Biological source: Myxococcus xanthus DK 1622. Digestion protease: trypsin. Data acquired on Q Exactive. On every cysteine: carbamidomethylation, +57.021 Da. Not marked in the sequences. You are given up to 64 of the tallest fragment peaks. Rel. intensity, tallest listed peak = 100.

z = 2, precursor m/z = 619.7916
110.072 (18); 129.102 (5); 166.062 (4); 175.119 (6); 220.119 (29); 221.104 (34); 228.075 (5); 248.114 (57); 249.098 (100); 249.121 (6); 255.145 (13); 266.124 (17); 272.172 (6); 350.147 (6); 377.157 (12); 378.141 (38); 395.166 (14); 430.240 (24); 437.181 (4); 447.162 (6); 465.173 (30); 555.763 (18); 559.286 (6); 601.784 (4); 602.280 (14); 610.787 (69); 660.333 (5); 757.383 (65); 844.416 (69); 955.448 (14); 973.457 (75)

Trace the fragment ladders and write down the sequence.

At charge 2+, a precursor m/z of 619.7916 gives a neutral mass of 1237.569 Da.

For the y series, read from the C-terminus and start from water plus a proton (19.018):
y1 175.119: +156.101 = R
y2 272.172: +97.053 = P
y4 430.240: +158.068 = a gap that could be A + S, or G + T
y5 559.286: +129.046 = E
y6 660.333: +101.047 = T
y7 757.383: +97.050 = P
y8 844.416: +87.033 = S
y9 973.457: +129.041 = E
From: last y ion; to: whole peptide (MH+); difference: 265.12 = a gap that could be H + Q

b series from the N-terminal end, starting value H+ (1.007):
b2 266.124: +265.117 = a gap that could be H + Q
b3 395.166: +129.042 = E

From these steps alone: [265.117]ESPTE[158.068]PR.

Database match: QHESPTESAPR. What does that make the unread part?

265.117: QH, 265.117 by calculation
158.068: SA, 158.069 by calculation
The peptide's calculated mass is 1237.569 Da.

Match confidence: 0.99
Peaks accounted for:
175.119 y1
272.172 y2
430.240 y4
559.286 y5
660.333 y6
757.383 y7
844.416 y8
973.457 y9
555.763 y10(2+)
266.124 b2
395.166 b3
255.145 y2-17
955.448 y9-18
248.114 b2-18
249.098 b2-17
377.157 b3-18
378.141 b3-17
465.173 b4-17
610.787 precursor-18(2+)
110.072 immonium H